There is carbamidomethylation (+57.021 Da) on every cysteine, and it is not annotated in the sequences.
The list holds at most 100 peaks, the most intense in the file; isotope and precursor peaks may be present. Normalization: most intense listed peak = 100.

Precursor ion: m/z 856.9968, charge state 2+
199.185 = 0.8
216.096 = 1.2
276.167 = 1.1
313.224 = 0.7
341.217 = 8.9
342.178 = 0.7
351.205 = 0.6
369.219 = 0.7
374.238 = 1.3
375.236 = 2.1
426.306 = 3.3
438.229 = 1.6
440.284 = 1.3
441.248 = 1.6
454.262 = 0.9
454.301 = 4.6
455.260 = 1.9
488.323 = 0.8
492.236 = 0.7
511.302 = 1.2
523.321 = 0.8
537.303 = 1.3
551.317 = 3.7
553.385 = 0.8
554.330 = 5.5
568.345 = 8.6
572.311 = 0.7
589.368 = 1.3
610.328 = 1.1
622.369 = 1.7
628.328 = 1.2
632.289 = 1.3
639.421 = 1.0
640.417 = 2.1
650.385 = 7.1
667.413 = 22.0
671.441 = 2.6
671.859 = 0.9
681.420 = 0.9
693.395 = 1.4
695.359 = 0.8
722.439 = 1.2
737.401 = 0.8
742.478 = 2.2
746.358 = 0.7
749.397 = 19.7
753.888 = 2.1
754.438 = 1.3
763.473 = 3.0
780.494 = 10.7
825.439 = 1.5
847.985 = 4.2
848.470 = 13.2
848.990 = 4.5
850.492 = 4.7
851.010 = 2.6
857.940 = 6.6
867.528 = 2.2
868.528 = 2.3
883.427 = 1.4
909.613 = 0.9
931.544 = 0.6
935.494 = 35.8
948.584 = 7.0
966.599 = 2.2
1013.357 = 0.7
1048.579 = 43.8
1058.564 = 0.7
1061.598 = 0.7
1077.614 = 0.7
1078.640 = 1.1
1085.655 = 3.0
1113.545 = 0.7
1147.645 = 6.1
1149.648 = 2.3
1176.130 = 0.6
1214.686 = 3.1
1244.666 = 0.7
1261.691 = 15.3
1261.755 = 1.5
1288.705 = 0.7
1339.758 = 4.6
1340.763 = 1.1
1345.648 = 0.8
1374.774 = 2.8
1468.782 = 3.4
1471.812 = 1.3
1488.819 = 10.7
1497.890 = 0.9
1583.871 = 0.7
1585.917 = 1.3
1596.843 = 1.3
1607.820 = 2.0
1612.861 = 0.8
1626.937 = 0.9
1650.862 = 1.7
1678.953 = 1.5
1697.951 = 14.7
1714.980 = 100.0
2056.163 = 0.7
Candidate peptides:
  QSLGIEK[+86.0368]EAALLNLK (confidence 40%)
Measured neutral mass: 1711.979 Da
Fragment assignments:
m/z 848.470: parent-NH3²⁺
m/z 847.985: parent-H2O²⁺
m/z 1214.686: y10
m/z 1085.655: y9
m/z 671.441: y6
m/z 742.478: y7
m/z 825.439: b7-NH3
m/z 374.238: y3
m/z 628.328: b6
m/z 216.096: b2
m/z 1497.890: y13

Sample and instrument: Sample species: Mus musculus. Sample details: material: kidney. The enzyme used for digestion was trypsin. Data were collected on timsTOF Pro. Note that fragments of known charge are reported as if singly charged.